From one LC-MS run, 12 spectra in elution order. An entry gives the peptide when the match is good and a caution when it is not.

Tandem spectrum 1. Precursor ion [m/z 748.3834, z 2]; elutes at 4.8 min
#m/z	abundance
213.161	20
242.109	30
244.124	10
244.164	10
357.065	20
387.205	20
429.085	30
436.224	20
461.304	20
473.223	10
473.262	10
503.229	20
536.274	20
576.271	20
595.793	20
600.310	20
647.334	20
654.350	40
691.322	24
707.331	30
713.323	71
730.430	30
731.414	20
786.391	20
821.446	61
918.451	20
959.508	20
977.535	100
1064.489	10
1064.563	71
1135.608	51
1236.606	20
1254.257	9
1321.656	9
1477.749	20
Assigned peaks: y_8 (821.446); y_10 +GV (977.535); y_11 +S (1064.563); y_12 +A (1135.608); y_14++ +AT (654.350); b_7 (576.271)
Putative IDs:
#1 TSATASGVSTGDSKVK | probable
Intensity explained: 36% | Residues whose order the peaks leave open: T1-S2, A3-T4, S9-K16

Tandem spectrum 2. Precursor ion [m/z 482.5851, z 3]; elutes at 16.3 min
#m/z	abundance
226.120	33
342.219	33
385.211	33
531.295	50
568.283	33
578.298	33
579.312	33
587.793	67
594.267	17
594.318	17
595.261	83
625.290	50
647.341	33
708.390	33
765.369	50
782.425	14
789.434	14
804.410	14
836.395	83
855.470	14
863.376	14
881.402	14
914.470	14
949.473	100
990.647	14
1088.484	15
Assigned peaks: y_5 (568.283); y_6 +G (625.290); y_9 +PNI (949.473); y_11++ +PQ (587.793); b_6 (594.318); b_8-NH3 (804.410)
Putative IDs:
#1 GTIPQPNIGYGSNK | probable
Intensity explained: 31% | Residues whose order the peaks leave open: G1-I3, P4-Q5, N7-I8, Y10-K14

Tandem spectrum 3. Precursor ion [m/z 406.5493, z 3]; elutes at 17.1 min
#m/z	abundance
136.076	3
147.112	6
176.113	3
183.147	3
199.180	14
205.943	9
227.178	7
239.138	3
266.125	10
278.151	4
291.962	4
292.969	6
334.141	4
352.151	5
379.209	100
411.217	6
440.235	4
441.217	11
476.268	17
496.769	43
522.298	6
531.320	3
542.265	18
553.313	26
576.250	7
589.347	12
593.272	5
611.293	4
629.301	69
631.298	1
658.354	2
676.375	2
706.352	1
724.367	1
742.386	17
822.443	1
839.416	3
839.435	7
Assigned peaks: y_1 +K (147.112); y_2 +M (278.151); y_3 +Y (441.217); y_4 +T (542.265); y_5 +S (629.301); y_6 +L (742.386); y_7 +P (839.435); b_3 +HGA (266.125); b_4 +I (379.209); b_5 +P (476.268); b_6 +L (589.347); b_7 +S (676.375); y_5-H2O (611.293); y_6-H2O (724.367); y_7-H2O++ (411.217); internal STY-H2O (334.141); internal STY (352.151); Y immonium (136.076)
Putative IDs:
#1 HGAIPLSTYMK | confident
Intensity explained: 66% | Residues whose order the peaks leave open: H1-A3

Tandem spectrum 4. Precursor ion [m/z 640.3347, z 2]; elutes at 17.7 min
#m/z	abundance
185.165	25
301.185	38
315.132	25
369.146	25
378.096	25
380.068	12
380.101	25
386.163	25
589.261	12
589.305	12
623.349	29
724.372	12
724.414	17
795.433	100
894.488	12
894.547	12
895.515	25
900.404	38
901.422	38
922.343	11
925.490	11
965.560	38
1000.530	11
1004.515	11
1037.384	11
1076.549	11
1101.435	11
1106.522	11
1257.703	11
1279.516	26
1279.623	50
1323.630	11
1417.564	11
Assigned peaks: y_5 (623.349); y_7 +AT (795.433); y_8 +V (894.488); y_9 +A (965.560); b_3 +ANE (315.132); b_4 +A (386.163); b_4-NH3 (369.146)
Putative IDs:
#1 ANEAVATTFISR | probable
Intensity explained: 34% | Residues whose order the peaks leave open: A1-E3, A6-T7, T8-R12

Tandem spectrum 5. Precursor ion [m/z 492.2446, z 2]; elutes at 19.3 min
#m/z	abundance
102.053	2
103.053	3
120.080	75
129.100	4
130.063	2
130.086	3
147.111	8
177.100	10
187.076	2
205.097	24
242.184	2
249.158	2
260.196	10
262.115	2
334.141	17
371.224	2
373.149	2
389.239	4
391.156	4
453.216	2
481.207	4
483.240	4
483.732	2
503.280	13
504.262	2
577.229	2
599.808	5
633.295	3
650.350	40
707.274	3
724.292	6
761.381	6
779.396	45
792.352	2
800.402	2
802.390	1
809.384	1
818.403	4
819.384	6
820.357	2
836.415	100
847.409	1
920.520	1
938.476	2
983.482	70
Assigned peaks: y_1 +K (147.111); y_2 +L (260.196); y_3 +E (389.239); y_4 +N (503.280); y_5 +F (650.350); y_6 +E (779.396); y_7 +G (836.415); b_2 +FG (205.097); b_3 +E (334.141); b_4 +F (481.207); b_6 +NE (724.292); y_1-NH3 (130.086); y_3-H2O (371.224); y_6-H2O (761.381); y_7-H2O (818.403); y_7-NH3 (819.384); b_7-NH3 (820.357); a_2 (177.100); a_4 (453.216); prec-H2O++ (483.240); prec-NH3++ (483.732); prec (983.482); F immonium (120.080)
Putative IDs:
#1 FGEFNELK | confident
Intensity explained: 90% | Residues whose order the peaks leave open: none

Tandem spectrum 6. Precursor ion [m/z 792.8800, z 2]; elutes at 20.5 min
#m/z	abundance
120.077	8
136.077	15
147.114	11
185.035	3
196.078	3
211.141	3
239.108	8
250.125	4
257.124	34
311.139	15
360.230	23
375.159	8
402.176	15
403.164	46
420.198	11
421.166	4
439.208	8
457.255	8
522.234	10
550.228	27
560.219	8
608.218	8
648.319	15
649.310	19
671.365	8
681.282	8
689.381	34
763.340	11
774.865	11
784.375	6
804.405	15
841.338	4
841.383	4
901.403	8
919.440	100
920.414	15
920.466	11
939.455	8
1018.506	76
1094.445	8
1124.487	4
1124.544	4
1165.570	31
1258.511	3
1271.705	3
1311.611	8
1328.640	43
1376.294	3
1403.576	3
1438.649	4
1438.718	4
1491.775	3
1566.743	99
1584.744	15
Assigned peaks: y_1 +K (147.114); y_3 +NV (360.230); y_6 +SEI (689.381); y_7 +D (804.405); y_8 +D (919.440); y_9 +V (1018.506); y_10 +F (1165.570); y_11 +Y (1328.640); b_2 +QQ (257.124); b_12 (1438.649); y_6-H2O (671.365); y_11-NH3 (1311.611); b_3-H2O (402.176); b_3-NH3 (403.164); b_4-NH3 (550.228); b_5-H2O (648.319); b_5-NH3 (649.310); b_6-H2O (763.340); b_9-H2O (1094.445); prec-NH3++ (784.375); internal YF (311.139); Y immonium (136.077)
Putative IDs:
#1 QQYFVDDSEINVK | confident
Intensity explained: 65% | Residues whose order the peaks leave open: S8-I10, N11-V12

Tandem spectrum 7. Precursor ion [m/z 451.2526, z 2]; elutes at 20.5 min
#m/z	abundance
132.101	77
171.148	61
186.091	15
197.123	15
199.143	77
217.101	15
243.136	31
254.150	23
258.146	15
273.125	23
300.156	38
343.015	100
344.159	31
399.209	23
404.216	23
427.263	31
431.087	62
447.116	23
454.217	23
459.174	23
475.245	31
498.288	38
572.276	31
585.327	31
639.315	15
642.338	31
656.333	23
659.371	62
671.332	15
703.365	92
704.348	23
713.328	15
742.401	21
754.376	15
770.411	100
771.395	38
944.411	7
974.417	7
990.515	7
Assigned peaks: y_1 +L (132.101); y_4 +SGQ (404.216); y_5 +A (475.245); y_7 +ID (703.365); b_2 +VV (199.143); b_4 +ID (427.263); b_5 +A (498.288); b_6 +S (585.327); b_7 +G (642.338); b_8 +Q (770.411); y_2-NH3 (243.136); y_3-NH3 (300.156); y_6-H2O (572.276); a_2 (171.148); internal ASGQ (344.159)
Putative IDs:
#1 VVIDASGQL | confident
Intensity explained: 54% | Residues whose order the peaks leave open: I3-D4

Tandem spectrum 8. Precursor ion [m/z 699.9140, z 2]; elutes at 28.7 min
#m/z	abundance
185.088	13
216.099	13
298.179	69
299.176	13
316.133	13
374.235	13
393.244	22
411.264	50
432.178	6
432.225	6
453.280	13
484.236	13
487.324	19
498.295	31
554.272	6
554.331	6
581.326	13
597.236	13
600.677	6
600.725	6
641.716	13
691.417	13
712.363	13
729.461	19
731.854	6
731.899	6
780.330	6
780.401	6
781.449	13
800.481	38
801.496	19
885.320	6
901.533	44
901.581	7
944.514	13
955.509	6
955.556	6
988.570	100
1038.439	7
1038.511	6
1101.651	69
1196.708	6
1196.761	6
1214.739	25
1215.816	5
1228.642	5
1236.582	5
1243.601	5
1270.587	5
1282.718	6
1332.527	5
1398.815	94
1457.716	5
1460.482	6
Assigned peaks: y_3 +NIK (374.235); y_4 +I (487.324); y_6 +EL (729.461); y_7 +A (800.481); y_8 +T (901.533); y_9 +S (988.570); y_10 +L (1101.651); y_11 +I (1214.739); b_3 +SPI (298.179); b_4 +L (411.264); b_5 +S (498.295); y_11-H2O (1196.708); b_4-H2O (393.244); b_6-H2O (581.326); prec (1398.815)
Putative IDs:
#1 SPILSTAELINIK | confident
Intensity explained: 65% | Residues whose order the peaks leave open: S1-P2, E8-L9, N11-K13

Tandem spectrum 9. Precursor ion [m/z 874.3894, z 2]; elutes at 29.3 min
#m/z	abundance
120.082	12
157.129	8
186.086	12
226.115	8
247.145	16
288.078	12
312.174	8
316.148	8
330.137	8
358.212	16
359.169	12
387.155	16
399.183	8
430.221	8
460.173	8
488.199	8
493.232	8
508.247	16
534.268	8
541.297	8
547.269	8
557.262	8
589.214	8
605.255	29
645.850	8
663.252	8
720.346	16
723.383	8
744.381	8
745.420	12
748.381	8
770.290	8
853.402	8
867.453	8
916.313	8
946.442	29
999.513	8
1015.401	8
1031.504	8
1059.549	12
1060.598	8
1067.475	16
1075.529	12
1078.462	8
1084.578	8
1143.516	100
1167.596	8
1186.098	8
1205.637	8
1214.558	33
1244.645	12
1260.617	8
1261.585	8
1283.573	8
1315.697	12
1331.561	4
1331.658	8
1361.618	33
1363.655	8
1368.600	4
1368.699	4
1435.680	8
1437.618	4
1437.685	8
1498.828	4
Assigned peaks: y_5 (534.268); y_6 +W (720.346); y_9 +PYY (1143.516); y_10 +A (1214.558); y_11 +F (1361.618); b_3 +DGD (288.078); b_4 +V (387.155); b_6 +FA (605.255); y_3-NH3 (359.169); F immonium (120.082)
Putative IDs:
#1 DGDVFAPYYWGTNSR | probable
Intensity explained: 35% | Residues whose order the peaks leave open: D1-D3, P7-Y9, G11-R15

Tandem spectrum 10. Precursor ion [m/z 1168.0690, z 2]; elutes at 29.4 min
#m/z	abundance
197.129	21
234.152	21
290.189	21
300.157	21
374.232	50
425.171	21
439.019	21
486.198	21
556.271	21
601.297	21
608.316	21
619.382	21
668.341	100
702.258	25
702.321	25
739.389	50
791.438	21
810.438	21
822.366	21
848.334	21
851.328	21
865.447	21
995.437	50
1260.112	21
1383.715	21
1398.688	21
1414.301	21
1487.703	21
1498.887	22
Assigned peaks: y_5 (668.341); y_6 +A (739.389); b_8 (995.437); b_6-NH3 (702.321); internal LGE (300.157)
Putative IDs:
#1 YLGEQQEFTSTQLAAMYINK | possible

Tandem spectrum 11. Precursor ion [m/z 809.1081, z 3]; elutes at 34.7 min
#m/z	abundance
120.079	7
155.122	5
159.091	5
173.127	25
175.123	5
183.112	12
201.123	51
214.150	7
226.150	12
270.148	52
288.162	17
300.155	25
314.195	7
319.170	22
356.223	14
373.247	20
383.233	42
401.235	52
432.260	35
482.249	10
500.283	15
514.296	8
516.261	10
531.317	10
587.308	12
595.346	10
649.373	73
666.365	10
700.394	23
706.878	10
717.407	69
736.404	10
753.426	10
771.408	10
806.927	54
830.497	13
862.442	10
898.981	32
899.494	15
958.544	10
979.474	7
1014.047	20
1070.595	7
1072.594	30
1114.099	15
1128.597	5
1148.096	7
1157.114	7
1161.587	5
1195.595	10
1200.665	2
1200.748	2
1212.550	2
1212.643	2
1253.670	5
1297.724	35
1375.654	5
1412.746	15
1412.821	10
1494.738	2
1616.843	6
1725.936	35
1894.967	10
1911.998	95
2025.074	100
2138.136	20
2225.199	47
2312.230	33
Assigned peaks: y_3 +SGR (319.170); y_4 +I (432.260); y_5 +V (531.317); y_6 +W (717.407); y_7 +I (830.497); y_8 +Q (958.544); y_9 +N (1072.594); y_10 +K (1200.665); y_11 +P (1297.724); y_11++ (649.373); y_12 +D (1412.746); y_12++ (706.878); y_13++ +E (771.408); y_14++ +A (806.927); y_15 +L (1725.936); y_16++ +A (898.981); y_17 +D (1911.998); y_18 +I (2025.074); y_19 +L (2138.136); y_20 +S (2225.199); y_21 +S (2312.230); b_2 +LS (201.123); b_4 +SL (401.235); b_7 +IDA (700.394); b_11 (1128.597); b_17 (1894.967); y_5-NH3 (514.296); y_21-NH3++ (1148.096); b_2-H2O (183.112); b_3-H2O (270.148); b_4-H2O (383.233); a_2 (173.127); a_4 (373.247); internal IDA (300.155); W immonium (159.091)
Putative IDs:
#1 LSSLIDALAEDPKNQIWVISGR | confident
Intensity explained: 79% | Residues whose order the peaks leave open: S20-R22

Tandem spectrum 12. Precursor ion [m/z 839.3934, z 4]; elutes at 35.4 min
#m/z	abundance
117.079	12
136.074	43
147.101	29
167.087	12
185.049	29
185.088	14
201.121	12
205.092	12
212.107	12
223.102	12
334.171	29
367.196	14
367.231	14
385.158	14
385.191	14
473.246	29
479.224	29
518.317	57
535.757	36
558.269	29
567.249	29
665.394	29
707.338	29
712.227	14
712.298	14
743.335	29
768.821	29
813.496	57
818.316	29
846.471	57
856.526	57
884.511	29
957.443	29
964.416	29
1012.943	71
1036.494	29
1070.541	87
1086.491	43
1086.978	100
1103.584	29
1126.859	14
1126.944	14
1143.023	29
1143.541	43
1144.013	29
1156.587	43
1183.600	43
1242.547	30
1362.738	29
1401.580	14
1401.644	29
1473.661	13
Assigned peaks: y_3 +YYK (473.246); y_5 +AY (707.338); y_11 (1401.644); y_15++ (964.416); y_16++ +P (1012.943); y_17++ +F (1086.491); y_18++ +I (1143.023); b_10 (957.443); b_10++ (479.224); b_11 +I (1070.541); b_11++ (535.757); b_12 +I (1183.600); Y immonium (136.074)
Putative IDs:
#1 AGGREESQAAIIFPSYFEHAEDELAYYYK | probable
Intensity explained: 33% | Residues whose order the peaks leave open: A1-A10, S15-E18, H19-L24, A25-Y26, Y27-K29

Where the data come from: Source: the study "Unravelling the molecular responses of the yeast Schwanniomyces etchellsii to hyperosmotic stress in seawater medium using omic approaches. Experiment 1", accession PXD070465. Cells lysed, protein cleaned on 1D SDS-PAGE gel, trypsin digestion; nanoLC C18, 45 min gradient, TripleTOF 6600plus in SWATH mode, spectral library from gel slices. Conditions of this sample: organism: Schwanniomyces etchellsii; strain: CECT 11406; material: yeast cells. The digesting enzyme was trypsin. The instrument used was TripleTOF 6600+.